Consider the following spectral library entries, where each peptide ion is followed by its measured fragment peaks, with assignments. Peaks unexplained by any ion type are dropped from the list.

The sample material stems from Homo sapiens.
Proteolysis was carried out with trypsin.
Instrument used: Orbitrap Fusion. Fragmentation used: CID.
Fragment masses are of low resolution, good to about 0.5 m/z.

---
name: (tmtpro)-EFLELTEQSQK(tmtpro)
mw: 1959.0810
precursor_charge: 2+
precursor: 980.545
mz: [451.39,666.48,794.59,823.55,923.56,936.59,971.44,1024.65,1137.76,1166.74,1266.74,1294.79,1526.89]
int: [71.02,70.10,47.77,92.37,49.54,100.00,71.79,79.57,80.59,51.74,51.02,59.19,49.39]
label: ["y1","y3 or a3","y4","b4","y5","b5","p-18^2","y6","y7","b7","y8","b8","y10"]
Conf.: 0.99

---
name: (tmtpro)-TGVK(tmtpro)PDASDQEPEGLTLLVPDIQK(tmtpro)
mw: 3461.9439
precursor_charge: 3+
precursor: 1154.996
mz: [604.03,692.53,740.72,869.10,904.59,905.66,982.22,1003.69,1004.71,1067.31,1108.58,1116.74,1117.79,1165.36,1174.50,1231.01,1280.52,1330.88,1331.87,1737.01,1737.98]
int: [4.52,6.27,6.14,11.99,72.41,35.16,6.49,16.06,5.01,19.51,8.36,8.93,13.22,9.67,20.03,57.57,100.00,5.31,4.54,6.01,3.23]
label: ["b6^2","y3","b9^2","b11^2","y5","y5 M+1","b13^2","y6","y6 M+1","b15^2","b16-18^2","y7","b16^2","b17-18^2","b17^2","b18^2","b19^2","y9","y9 M+1","b11","b11 M+1"]
Conf.: 0.99

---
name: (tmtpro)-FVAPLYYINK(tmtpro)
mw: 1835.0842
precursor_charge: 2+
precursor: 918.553
mz: [451.35,452.31,453.33,551.35,552.42,565.42,622.40,623.45,678.60,832.63,841.58,842.50,909.91,995.56,1004.67,1158.76,1214.85,1215.83,1271.79,1272.83,1285.85,1286.83,1384.87,1385.90,1386.89]
int: [21.59,55.57,14.45,62.45,15.42,33.37,84.33,36.89,27.22,16.52,28.52,16.98,36.79,21.97,22.62,19.35,100.00,91.06,20.29,18.27,48.66,40.53,25.05,33.74,18.32]
label: ["y1","b1","b1 M+1","b2","b2 M+1","y2","b3","b3 M+1","y3","b5","y4","y4 M+1","p-18^2","b6","y5","b7","y7","y7 M+1","b8","b8 M+1","y8","y8 M+1","y9","b9","b9 M+1"]
Conf.: 0.99